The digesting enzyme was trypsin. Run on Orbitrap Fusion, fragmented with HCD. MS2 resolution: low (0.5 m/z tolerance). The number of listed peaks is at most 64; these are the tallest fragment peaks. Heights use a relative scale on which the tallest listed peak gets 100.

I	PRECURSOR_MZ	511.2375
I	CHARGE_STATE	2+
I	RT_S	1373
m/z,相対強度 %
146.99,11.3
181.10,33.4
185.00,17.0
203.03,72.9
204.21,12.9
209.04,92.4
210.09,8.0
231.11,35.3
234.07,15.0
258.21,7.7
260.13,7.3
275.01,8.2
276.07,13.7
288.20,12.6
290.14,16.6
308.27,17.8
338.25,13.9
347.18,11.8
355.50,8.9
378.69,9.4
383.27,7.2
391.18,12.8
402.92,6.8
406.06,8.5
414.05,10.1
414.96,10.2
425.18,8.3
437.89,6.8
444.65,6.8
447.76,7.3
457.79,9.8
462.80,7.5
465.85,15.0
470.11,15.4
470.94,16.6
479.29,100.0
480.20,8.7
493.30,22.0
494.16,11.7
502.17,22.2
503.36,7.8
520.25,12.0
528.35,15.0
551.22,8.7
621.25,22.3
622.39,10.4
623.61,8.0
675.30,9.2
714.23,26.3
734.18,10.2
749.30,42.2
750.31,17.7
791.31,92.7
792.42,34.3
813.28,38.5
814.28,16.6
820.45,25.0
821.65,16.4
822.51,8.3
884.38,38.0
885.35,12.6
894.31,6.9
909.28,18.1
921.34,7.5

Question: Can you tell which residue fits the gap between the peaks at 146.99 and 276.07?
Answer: It works out to 129.08, which fits glutamate (E) (residue mass 129.04).

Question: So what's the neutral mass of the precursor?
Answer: Applying (m/z − 1.00728) × 2 yields 1020.460 Da.

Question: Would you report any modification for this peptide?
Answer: None to report.

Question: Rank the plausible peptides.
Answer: TEGLTEDEK, 99%

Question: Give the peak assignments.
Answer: 146.99 [y1] | 203.03 [a2] | 231.11 [b2] | 258.21 [y2-H2O] | 260.13 [a3] | 276.07 [y2] | 288.20 [b3] | 383.27 [b4-H2O] | 391.18 [y3] | 520.25 [y4] | 621.25 [y5] | 622.39 [y5 isotope] | 734.18 [y6] | 791.31 [y7] | 792.42 [y7 isotope]

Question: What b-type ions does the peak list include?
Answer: b2 and b3.